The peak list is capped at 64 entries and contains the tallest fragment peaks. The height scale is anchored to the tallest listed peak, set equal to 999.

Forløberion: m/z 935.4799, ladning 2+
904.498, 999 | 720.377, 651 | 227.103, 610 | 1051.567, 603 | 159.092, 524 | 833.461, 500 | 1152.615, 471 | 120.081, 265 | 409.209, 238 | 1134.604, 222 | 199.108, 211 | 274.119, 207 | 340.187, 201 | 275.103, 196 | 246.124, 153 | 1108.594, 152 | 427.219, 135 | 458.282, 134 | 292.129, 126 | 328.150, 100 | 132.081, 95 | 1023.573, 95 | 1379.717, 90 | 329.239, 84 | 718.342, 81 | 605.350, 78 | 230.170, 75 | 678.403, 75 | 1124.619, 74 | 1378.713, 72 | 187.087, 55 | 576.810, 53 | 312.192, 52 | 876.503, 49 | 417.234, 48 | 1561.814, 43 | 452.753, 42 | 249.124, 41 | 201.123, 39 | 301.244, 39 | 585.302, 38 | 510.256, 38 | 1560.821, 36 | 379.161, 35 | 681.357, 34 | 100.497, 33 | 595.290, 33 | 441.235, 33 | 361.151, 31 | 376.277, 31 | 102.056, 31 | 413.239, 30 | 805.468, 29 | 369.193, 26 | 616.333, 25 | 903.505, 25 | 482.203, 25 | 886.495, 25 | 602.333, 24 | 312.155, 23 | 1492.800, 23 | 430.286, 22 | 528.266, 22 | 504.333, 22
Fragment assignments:
292.129 → y2
379.161 → y3
718.342 → y6
329.239 → b1
458.282 → b2
605.350 → b3
720.377 → b4
833.461 → b5
904.498 → b6
1051.567 → b7
1152.615 → b8
1378.713 → b10
274.119 → y2-H2O
361.151 → y3-H2O
886.495 → b6-H2O
1134.604 → b8-H2O
1560.821 → b12-H2O
301.244 → a1
430.286 → a2
805.468 → a5
876.503 → a6
1023.573 → a7
1124.619 → a8
199.108 → internal TP
201.123 → internal IS
227.103 → internal PE
249.124 → internal FT
328.150 → internal TPE
340.187 → internal PEI
427.219 → internal PEIS
441.235 → internal TPEI
102.056 → imm. E
120.081 → imm. F
159.092 → imm. W
230.170 → intact tag
1379.717 → b10 isotope
1561.814 → b12-H2O isotope
Putative IDs:
1) (+229.16)-VEFDLAFTPEISWS (almost certain, 99%)
Modifications: a TMT 6/10/11-plex tag on the N-terminus; Chemical formula: C86[13C]4H129N16[15N]O26; Theoretical neutral mass: 1868.9399 Da; Explained intensity: 81%; Protein: Murinoglobulin-1 (Mug1, P28665); Position in protein: 693-706; Protein's organism: Mus musculus; Termini: one end was not made by the enzyme; Residues whose order the peaks leave open: P9-E10, W13-S14

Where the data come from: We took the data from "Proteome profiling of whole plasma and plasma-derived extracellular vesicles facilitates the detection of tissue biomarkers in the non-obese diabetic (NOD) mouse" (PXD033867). Material from Mus musculus was analysed. Conditions of this sample: strain: NOD; fraction: HiRIEF fraction 01. Proteins were subjected to digestion with trypsin. Mass spectrometer Q Exactive HF, fragmentation HCD.